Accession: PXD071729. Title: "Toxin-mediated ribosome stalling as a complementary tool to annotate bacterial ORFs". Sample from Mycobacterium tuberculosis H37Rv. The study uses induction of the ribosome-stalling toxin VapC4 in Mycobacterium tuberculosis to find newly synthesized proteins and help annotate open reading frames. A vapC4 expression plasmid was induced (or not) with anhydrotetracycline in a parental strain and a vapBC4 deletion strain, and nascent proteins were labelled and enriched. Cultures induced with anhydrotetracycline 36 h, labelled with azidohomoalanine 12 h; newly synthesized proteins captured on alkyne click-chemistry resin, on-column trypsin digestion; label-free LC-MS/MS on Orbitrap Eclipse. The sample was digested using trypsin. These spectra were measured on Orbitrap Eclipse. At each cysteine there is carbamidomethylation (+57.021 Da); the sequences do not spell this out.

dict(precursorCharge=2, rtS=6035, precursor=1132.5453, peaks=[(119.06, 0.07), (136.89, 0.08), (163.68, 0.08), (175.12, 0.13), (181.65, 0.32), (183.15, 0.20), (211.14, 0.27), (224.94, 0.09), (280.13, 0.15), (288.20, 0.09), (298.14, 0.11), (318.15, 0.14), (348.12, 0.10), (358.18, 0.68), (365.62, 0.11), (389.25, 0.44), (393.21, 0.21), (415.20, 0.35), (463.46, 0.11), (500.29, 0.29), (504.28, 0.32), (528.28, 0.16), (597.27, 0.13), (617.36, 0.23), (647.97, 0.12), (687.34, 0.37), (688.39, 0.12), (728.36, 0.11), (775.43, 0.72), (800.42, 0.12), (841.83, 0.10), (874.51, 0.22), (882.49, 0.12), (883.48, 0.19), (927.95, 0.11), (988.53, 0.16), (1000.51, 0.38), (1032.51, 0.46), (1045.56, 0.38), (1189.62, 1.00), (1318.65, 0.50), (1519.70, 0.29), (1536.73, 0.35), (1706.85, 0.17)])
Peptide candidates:
1. EAPLM(+15.99)GIW(+31.99)EGSGNVSALDTLR	0.90
Molecular formula: C96H154N26O35S; Precursor error: -1.3 ppm; Explained intensity: 78%; Source protein: Probable acyl-CoA dehydrogenase FadE8 (fadE8, I6X9J0); Location: 414-434; Organism: Mycobacterium tuberculosis; Observed mass: 2263.076 Da; Residues the ladder does not order: E1-A2, L4-M5, G6-I7, G10-S11
Ion assignments: 175.12: y1; 183.15: internal-PL-CO; 211.14: internal-PL; 280.13: b3-H2O; 288.20: y2; 298.14: b3; 318.15: internal-LM(+15.99)G; 358.18: internal-PLM(+15.99); 389.25: y3; 393.21: b4-H2O; 415.20: internal-PLM(+15.99)G; 504.28: y4; 528.28: internal-PLM(+15.99)GI; 597.27: b6-H2O; 617.36: y5; 688.39: y6; 728.36: b7; 775.43: y7; 874.51: y8; 988.53: y9; 1000.51: y19-CH4SO 2+; 1032.51: y19 2+; 1045.56: y10; 1189.62: y12; 1318.65: y13; 1519.70: y14-NH3; 1536.73: y14; 1706.85: y16